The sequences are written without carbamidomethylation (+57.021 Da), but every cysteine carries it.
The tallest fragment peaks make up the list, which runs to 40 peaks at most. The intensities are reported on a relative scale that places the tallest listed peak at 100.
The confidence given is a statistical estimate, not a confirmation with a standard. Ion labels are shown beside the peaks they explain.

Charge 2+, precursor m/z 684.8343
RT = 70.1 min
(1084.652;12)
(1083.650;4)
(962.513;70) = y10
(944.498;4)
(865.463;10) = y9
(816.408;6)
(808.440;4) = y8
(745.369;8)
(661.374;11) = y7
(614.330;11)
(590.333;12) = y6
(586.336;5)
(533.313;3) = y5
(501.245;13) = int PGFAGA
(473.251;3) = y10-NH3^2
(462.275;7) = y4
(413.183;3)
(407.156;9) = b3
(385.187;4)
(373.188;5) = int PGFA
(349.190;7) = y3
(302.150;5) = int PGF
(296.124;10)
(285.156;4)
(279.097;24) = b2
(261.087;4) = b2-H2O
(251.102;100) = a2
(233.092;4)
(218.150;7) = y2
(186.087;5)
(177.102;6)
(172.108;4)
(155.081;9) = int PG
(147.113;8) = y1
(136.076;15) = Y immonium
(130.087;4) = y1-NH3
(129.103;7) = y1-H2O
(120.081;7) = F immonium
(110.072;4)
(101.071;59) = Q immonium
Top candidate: DYQPGFAGALMAK
Posterior probability: 0.99
Other candidates: none in contention
Elemental formula: C62H93N15O18S | Calculated monoisotopic mass: 1367.6544 Da | Mass error: -0.2 ppm | Share of listed intensity explained: 81%

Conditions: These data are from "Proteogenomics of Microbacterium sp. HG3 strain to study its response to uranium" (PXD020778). The sample was sourced from Microbacterium sp. The sample: strain: HG3. Digestion protease: trypsin. Note that the instrument was Q Exactive HF.